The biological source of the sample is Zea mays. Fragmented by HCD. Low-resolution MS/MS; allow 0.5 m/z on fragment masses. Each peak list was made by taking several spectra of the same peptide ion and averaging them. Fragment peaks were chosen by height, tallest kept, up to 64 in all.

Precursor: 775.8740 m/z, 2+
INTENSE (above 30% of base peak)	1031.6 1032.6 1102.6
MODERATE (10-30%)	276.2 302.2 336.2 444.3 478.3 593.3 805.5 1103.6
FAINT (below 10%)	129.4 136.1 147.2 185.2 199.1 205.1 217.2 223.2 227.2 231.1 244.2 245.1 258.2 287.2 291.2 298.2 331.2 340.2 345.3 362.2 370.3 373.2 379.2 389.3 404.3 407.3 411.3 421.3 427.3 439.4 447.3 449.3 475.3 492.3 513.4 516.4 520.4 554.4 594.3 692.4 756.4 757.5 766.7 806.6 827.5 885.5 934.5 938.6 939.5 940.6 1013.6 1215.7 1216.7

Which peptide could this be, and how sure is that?
FGMLAPELVDSDEK [0.99]

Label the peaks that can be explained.
147.2 y1, 276.2 y2, 478.3 y4, 593.3 y5, 692.4 y6, 805.5 y7, 934.5 y8, 1031.6 y9, 516.4 y9²⁺, 1102.6 y10, 1215.7 y11, 205.1 b2, 336.2 b3, 449.3 b4, 520.4 b5, 258.2 y2-H2O, 373.2 y3-H2O, 1013.6 y9-H2O, 940.6 b9-H2O, 421.3 a4, 492.3 a5, 594.3 y5 13C, 806.6 y7 13C, 1032.6 y9 13C, 1103.6 y10 13C, 1216.7 y11 13C

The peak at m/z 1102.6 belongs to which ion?
For m/z 1102.6, the assignment is y10: the last 10 residues (APELVDSDEK), charge 1+.

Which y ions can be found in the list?
y1, y2, y4, y5, y6, y7, y8, y9, y10 and y11.